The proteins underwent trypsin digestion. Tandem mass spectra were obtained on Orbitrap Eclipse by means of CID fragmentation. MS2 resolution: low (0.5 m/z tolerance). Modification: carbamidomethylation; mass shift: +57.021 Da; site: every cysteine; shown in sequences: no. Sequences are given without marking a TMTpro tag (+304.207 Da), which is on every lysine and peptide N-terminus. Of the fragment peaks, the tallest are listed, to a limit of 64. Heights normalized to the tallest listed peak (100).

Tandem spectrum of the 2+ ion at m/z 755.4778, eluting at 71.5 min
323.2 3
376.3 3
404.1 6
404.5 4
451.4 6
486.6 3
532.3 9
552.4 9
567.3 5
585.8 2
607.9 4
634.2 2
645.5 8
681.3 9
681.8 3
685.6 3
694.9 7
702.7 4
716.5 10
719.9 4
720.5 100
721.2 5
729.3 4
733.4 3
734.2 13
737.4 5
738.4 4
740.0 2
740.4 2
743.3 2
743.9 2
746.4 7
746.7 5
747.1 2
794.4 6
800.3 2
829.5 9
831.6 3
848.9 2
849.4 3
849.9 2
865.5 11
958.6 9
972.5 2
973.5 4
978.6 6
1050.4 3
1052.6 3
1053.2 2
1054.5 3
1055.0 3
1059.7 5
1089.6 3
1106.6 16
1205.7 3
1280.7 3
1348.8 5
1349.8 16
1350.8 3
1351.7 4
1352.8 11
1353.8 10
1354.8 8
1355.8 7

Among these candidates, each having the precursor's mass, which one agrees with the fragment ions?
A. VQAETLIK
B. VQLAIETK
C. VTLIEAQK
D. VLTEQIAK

The answer is B. Matches among the b and y ions: 6 for A, 14 for B, 4 for C and 5 for D.

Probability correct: 99%
Annotated peaks: a1 = 376.3, b1 = 404.1, y1 = 451.4, b2 = 532.3, y2 = 552.4, b3 = 645.5, y3 = 681.3, b4 = 716.5, y4 = 794.4, b5 = 829.5, y5 = 865.5, b6 = 958.6, y6 = 978.6, b7 = 1059.7, y7-NH3 = 1089.6, y7 = 1106.6